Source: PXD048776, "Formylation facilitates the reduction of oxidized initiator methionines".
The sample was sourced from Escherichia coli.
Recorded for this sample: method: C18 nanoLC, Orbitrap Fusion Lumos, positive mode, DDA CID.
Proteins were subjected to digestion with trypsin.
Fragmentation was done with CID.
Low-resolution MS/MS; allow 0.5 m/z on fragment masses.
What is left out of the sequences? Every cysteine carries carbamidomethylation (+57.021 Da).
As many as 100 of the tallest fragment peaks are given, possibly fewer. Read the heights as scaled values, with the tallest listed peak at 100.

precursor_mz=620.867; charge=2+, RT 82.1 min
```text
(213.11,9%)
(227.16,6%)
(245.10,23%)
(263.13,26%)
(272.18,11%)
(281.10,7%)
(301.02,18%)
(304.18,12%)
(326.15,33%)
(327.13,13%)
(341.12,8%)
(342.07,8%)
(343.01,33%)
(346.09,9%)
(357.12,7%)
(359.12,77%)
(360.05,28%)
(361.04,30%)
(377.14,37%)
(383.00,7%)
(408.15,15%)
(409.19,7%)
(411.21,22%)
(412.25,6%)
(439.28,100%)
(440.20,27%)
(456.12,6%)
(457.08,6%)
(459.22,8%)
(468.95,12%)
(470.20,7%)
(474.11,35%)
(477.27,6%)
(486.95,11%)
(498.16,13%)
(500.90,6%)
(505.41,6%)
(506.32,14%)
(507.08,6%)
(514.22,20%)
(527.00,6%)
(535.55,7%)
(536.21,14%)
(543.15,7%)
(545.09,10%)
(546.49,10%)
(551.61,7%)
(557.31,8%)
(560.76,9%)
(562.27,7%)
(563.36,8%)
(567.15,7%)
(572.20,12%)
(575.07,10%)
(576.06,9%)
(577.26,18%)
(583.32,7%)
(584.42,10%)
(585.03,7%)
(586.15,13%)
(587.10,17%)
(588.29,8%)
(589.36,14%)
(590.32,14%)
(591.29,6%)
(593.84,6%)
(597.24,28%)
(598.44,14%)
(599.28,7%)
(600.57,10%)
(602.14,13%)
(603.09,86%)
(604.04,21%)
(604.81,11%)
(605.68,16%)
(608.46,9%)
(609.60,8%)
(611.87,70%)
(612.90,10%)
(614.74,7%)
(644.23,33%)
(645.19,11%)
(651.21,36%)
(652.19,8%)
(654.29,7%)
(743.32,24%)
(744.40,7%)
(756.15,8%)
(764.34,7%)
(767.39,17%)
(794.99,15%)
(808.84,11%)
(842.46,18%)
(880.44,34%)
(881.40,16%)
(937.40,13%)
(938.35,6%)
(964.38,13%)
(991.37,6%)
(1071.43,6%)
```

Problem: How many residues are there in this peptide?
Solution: Number of residues: 12.

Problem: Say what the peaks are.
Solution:
y2 304.18
y3 361.04
y4-H2O 456.12
y4 474.11
b5 498.16
y5 587.10
y5 M+1 588.29
b6 597.24
b6 M+1 598.44
prec-H2O(2+) 611.87
y6 644.23
y6 M+1 645.19
b7 654.29
y7 743.32
y7 M+1 744.40
b8 767.39
y8 842.46
b9 880.44
b9 M+1 881.40
b10 937.40
b10 M+1 938.35

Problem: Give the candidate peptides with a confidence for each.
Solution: ADVIVVGLIGER - 99%

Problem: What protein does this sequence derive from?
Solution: Flagellum-specific ATP synthase (fliI, P52612), residues 201 to 212.